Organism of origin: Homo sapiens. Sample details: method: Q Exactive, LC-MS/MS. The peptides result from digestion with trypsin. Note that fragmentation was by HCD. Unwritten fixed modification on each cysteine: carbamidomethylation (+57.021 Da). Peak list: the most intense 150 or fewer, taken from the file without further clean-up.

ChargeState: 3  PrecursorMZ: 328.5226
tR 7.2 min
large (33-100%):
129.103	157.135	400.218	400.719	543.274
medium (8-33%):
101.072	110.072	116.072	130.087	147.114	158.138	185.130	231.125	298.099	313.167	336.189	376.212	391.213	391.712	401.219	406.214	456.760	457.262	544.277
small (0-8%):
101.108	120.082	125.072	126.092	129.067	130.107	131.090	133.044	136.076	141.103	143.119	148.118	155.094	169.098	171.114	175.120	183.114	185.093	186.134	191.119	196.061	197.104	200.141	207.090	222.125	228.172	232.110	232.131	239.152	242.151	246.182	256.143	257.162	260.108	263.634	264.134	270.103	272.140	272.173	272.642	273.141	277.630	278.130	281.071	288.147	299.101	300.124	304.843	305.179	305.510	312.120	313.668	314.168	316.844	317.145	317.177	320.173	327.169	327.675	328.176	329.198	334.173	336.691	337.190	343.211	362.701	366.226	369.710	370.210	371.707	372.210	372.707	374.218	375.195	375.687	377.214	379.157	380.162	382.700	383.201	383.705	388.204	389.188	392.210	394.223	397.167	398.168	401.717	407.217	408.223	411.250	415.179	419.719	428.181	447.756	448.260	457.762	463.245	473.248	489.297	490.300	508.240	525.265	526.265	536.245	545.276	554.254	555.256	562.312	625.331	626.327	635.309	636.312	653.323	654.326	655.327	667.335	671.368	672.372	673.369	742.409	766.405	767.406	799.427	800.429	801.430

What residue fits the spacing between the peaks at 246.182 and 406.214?
The observed gap, 160.032, agrees with the residue mass of cysteine (C) with carbamidomethylation, 160.031.

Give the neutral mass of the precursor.
Using (m/z − 1.00728) × 3, the mass is 982.546 Da.

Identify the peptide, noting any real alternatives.
1) ALGAKHCVK (very strong)

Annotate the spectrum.
ion	m/z
int(GA-28)	101.072
immonium K	101.108
immonium H	110.072
int(GA)	129.067
y1-18	129.103
y1-17	130.087
y1-18+i	130.107
y1-17+i	131.090
immonium C(cam)	133.044
int(LG-28)	143.119
y1	147.114
y1+i	148.118
a2	157.135
a2+i	158.138
int(LG)	171.114
b2	185.130
b2+i	186.134
int(AK)	200.141
y2-18	228.172
b3	242.151
y2	246.182
int(GAK)	257.162
int(CV)	260.108
int(HC-28)	270.103
y4(2+)	272.140
y4(2+)+i	272.642
int(HC)	298.099
int(HC)+i	299.101
y8(3+)	304.843
y8(3+)+i	305.179
y5(2+)	336.189
y5(2+)+i	336.691
y5(2+)+2i	337.190
y6(2+)	371.707
y6(2+)+i	372.210
y3-18	388.204
y3-17	389.188
int(GAKH)	394.223
int(HCV)	397.167
int(HCV)+i	398.168
y7(2+)	400.218
y7(2+)+i	400.719
y7(2+)+2i	401.219
y7(2+)+3i	401.717
y3	406.214
y3+i	407.217
y3+2i	408.223
y8(2+)	456.760
y8(2+)+i	457.262
y8(2+)+2i	457.762
y4-18	525.265
y4-18+i	526.265
y4	543.274
y4+i	544.277
y4+2i	545.276
y5	671.368
y5+i	672.372
y5+2i	673.369
y6	742.409
y7	799.427
y7+i	800.429
y7+2i	801.430